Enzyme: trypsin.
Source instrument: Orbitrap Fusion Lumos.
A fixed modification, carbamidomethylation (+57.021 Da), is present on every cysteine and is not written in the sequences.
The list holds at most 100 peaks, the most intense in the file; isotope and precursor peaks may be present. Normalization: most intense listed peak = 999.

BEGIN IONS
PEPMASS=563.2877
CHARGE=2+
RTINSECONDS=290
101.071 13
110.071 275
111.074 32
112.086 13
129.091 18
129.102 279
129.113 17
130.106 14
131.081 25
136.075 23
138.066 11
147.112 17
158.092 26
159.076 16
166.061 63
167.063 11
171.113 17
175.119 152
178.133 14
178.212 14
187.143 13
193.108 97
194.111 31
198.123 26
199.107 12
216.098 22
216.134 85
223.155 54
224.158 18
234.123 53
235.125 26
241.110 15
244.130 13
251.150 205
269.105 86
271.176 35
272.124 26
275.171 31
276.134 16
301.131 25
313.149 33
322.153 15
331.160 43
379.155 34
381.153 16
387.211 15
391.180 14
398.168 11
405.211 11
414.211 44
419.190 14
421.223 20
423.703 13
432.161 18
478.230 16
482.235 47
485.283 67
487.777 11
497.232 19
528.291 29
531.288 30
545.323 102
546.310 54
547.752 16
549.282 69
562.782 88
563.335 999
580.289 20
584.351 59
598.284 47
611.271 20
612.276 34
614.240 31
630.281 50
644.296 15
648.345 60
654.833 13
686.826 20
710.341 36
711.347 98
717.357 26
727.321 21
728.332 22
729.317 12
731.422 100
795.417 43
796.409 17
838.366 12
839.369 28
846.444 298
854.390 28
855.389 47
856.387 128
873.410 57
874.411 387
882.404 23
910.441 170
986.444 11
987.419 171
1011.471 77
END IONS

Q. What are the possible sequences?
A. SKDFVQVM(+15.99)R
Match probability: 0.99

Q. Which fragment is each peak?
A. 175.119: y(1) | 322.153: y(2) | 421.223: y(3) | 549.282: y(4) | 648.345: y(5) | 795.417: y(6) | 910.441: y(7) | 216.134: b(2) | 331.160: b(3) | 478.230: b(4) | 158.092: y(1)-NH3 | 485.283: y(4)-CH4SO | 584.351: y(5)-CH4SO | 731.422: y(6)-CH4SO | 846.444: y(7)-CH4SO | 198.123: b(2)-H2O | 199.107: b(2)-NH3 | 313.149: b(3)-H2O | 531.288: precursor-CH4SO²⁺ | 101.071: imm. Q | 112.086: imm. R-NH3 | 129.113: imm. R
Probable co-eluting peptide: LHYVEGSYR/2 at m/z 562.28, with 251.150: b(2) | 414.211: b(3) | 482.235: y(4) | 710.341: y(6) | 873.410: y(7)